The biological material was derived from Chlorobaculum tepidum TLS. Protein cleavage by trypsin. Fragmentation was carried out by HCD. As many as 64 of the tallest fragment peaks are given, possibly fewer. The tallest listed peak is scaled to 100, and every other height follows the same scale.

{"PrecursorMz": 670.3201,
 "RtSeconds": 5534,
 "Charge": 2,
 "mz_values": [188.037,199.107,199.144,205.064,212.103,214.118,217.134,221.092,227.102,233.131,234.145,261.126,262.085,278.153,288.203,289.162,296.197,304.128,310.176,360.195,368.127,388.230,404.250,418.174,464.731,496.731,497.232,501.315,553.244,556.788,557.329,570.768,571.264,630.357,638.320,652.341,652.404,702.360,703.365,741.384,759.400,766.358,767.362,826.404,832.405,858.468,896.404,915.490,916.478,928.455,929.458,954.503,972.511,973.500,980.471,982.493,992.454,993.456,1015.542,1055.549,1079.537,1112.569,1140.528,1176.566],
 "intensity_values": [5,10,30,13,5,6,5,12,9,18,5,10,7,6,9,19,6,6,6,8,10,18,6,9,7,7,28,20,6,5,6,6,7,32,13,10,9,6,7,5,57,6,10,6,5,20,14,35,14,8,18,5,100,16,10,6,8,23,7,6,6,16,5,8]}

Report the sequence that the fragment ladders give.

The neutral mass calculated from the precursor m/z 670.3201 and charge 2+ is 1338.626 Da.

y fragments, read from the C-terminus, starting with one water and one proton (19.018):
y2 289.162: +270.144 = perhaps N + R (order unknown)
y3 388.230: +99.068 = V
y4 501.315: +113.085 = L/I
y5 630.357: +129.042 = E
y6 759.400: +129.043 = E
y7 858.468: +99.068 = V
y8 915.490: +57.022 = G
y9 972.511: +57.021 = G
y11 1176.566: +204.055 = perhaps C + T, or G + M(+15.99) (order unknown)
Beyond the last y ion, up to the whole peptide (MH+): 163.07 = Y

Beginning at a proton (1.007), read the b ions from the N-terminus:
b2 221.092: +220.085 = perhaps G + Y (order unknown)
b3 368.127: +147.035 = M(+15.99)

Given the precursor mass, the b ion at 221.092 and the y ion at 1176.566 break bonds that are 57.02 apart: G

Sequence with mass gaps: YGM[Oxidation]GGVEELV{270.144}. I and L are not distinguished.

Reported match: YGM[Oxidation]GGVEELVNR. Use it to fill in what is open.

NR weighs 270.144, for the gap of 270.144.
Calculated mass 1338.624 Da; observed 1338.626 Da.

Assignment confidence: 0.99
Fragment annotation: y9 972.511, y6 759.400, y8 915.490, y5 630.357, y7 858.468, y4 501.315, y2 289.162, y3 388.230, y11-CH4SO 1112.569, p-CH4SO++ 638.320, GM[Oxidation] internal 205.064, b2 221.092, b3 368.127, b5-CH4SO 418.174, y11 1176.566, GM[Oxidation]G internal 262.085, b3-CH4SO 304.128, y10-CH4SO 1055.549, VN internal 214.118, y6-H2O 741.384, y9-H2O 954.503